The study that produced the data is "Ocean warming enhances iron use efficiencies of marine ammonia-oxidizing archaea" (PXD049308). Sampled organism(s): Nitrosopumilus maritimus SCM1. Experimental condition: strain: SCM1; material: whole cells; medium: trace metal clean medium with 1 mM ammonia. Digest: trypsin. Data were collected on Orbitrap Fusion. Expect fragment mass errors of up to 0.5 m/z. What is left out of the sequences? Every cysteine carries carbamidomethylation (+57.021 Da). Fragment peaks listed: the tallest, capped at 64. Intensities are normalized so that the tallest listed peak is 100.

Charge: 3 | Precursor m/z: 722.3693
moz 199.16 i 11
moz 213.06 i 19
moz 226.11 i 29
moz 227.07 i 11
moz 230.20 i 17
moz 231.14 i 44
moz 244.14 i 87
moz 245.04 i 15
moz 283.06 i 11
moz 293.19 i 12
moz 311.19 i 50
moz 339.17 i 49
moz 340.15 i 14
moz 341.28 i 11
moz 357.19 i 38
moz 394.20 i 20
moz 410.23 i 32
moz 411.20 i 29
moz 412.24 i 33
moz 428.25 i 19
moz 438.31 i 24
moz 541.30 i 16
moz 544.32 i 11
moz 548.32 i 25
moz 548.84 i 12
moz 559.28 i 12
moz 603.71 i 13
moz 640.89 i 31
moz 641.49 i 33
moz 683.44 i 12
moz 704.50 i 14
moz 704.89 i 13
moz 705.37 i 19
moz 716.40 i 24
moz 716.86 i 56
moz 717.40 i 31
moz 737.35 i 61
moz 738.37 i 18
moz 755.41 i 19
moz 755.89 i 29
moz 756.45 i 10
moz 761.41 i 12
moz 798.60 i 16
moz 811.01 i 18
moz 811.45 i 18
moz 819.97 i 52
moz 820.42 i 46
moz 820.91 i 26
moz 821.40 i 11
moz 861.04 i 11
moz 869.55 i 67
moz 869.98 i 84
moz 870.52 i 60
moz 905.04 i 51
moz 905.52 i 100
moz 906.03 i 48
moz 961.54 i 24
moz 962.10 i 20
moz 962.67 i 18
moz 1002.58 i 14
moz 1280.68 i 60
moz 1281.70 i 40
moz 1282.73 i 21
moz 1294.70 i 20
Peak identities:
ion	m/z
y4	438.31
y7	737.35
y12	1280.68
y12²⁺	640.89
y13²⁺	704.89
y14²⁺	755.89
y15²⁺	819.97
y16²⁺	869.55
y17²⁺	905.04
y18²⁺	961.54
b2	244.14
b3	357.19
b4	428.25
b10²⁺	548.84
y15-H2O²⁺	811.01
b2-H2O	226.11
b3-H2O	339.17
b4-H2O	410.23
parent-H2O³⁺	716.40
y7 M+1	738.37
y12 M+1	1281.70
Potential peptides:
1. ENLAVETKPNGFKPSDFSGK (99%)
Modified residues: none
Elemental formula: C96H149N25O32
Calculated mass: 2164.0800 Da
Share of listed intensity explained: 42%
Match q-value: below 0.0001
Source protein: Rhodanese domain protein (Nmar_1697, A9A2R6)
Residues: 115-134
Order not fixed by the main ion series: E1-N2, P9-N10, G11-K13, P14-D16, F17-K20